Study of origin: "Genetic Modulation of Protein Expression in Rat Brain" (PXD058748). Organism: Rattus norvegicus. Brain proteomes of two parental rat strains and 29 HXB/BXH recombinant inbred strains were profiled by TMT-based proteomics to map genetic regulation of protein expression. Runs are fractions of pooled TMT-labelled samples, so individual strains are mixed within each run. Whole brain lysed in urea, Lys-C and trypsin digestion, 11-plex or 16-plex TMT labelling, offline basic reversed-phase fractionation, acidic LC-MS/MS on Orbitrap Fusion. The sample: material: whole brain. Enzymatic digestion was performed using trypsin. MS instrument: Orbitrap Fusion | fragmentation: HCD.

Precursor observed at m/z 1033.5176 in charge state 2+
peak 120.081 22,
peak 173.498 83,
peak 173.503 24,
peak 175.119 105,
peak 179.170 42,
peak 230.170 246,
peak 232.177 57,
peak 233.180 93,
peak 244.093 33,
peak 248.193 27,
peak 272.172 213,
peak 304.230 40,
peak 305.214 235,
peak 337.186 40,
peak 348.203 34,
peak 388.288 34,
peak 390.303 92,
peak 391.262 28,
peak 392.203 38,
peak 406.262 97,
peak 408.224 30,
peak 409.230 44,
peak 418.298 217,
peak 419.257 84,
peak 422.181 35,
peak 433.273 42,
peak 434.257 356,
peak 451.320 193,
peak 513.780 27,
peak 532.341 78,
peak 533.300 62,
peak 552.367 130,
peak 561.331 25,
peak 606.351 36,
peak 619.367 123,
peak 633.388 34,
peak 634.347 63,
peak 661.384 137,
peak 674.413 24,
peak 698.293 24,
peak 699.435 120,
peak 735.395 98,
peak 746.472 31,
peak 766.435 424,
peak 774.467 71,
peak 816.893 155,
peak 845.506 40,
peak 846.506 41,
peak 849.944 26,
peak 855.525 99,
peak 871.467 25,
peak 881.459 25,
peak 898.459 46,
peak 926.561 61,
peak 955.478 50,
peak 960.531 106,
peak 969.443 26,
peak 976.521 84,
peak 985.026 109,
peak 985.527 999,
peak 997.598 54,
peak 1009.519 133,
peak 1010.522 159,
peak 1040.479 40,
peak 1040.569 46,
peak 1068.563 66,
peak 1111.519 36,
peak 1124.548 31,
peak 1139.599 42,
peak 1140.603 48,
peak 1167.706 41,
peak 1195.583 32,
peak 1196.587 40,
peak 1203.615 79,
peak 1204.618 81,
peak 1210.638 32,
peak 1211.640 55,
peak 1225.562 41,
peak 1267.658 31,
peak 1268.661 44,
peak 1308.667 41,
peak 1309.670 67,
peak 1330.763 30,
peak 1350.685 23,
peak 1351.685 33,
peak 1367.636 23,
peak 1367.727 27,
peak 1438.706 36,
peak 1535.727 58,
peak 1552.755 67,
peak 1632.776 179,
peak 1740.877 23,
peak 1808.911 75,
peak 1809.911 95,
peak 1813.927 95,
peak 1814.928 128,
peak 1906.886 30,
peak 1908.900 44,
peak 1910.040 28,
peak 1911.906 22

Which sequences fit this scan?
{"[TMTpro]-EPPAAANAAASLFEC[Carbamidomethyl]SR": "very high, 99%"}

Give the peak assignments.
175.119 y1 +R; 422.181 y3 +C[Carbamidomethyl]S; 698.293 y5 +FE; 969.443 y8 +ASL; 1040.479 y9 +A; 1111.519 y10 +A; 1225.562 y11 +N; 1367.636 y13 +AA; 1535.727 y15 +PA; 1632.776 y16 +P; 816.893 y16 2+; 434.257 b1 +[TMTpro]-E; 1009.519 b8-NH3; 406.262 a1; 120.081 imm(F); 305.214 whole tag; 1010.522 b8-NH3 13C